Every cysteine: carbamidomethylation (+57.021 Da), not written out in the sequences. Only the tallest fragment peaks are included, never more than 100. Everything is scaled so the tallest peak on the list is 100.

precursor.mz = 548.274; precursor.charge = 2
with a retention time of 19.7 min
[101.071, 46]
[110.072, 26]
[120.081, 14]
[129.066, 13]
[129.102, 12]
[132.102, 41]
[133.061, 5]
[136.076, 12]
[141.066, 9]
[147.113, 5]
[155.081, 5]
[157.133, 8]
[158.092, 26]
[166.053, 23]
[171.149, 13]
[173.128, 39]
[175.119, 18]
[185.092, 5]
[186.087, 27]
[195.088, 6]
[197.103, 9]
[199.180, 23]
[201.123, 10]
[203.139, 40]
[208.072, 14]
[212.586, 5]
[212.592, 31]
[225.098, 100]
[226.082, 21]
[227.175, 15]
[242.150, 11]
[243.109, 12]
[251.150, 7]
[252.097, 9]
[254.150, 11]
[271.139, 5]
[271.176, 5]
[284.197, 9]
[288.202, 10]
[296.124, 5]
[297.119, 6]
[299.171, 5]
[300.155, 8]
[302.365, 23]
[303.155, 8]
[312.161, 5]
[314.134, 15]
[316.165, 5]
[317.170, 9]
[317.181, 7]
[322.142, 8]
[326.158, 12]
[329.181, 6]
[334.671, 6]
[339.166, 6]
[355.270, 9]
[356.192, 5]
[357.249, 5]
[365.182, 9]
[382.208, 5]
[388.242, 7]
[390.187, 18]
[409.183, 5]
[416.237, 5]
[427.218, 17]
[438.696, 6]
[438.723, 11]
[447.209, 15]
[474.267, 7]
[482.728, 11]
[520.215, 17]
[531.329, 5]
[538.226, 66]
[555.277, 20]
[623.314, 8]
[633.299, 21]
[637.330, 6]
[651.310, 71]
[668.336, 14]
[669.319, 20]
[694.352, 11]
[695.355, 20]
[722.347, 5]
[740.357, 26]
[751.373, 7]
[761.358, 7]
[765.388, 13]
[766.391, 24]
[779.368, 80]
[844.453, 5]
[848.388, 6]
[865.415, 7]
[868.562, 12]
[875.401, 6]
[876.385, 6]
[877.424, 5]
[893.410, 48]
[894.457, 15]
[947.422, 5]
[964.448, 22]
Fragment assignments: 101.071 is imm. Q, 110.072 is imm. H, 132.102 is y1, 158.092 is internal NA-CO, 185.092 is internal PS, 186.087 is internal NA, 197.103 is a2, 203.139 is y2, 225.098 is b2, 242.150 is internal LQ, 243.109 is internal QN, 296.124 is internal PSE-H2O, 299.171 is y3-H2O, 300.155 is y3-NH3, 314.134 is internal PSE, 317.181 is y3, 326.158 is b6^2+, 356.192 is internal LQN, 390.187 is b7^2+, 409.183 is b4, 427.218 is internal PSEL, 438.696 is b8-NH3^2+, 447.209 is b8^2+, 482.728 is b9^2+, 520.215 is b5-H2O, 538.226 is b5, 555.277 is internal PSELQ, 623.314 is a6, 633.299 is b6-H2O, 651.310 is b6, 669.319 is internal PSELQN, 751.373 is a7, 761.358 is b7-H2O, 779.368 is b7, 865.415 is a8, 875.401 is b8-H2O, 876.385 is b8-NH3, 893.410 is b8, 947.422 is b9-NH3, 964.448 is b9
Hits:
- SHPSELQNAL	99%
Modified residues: none
Calculated mass: 1094.5356 Da
Measured neutral mass: 1094.533 Da

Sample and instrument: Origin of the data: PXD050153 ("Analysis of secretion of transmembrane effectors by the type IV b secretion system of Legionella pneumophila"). The specimen is from Legionella pneumophila. Proteolytic enzyme: trypsin. Setup: Q Exactive, HCD.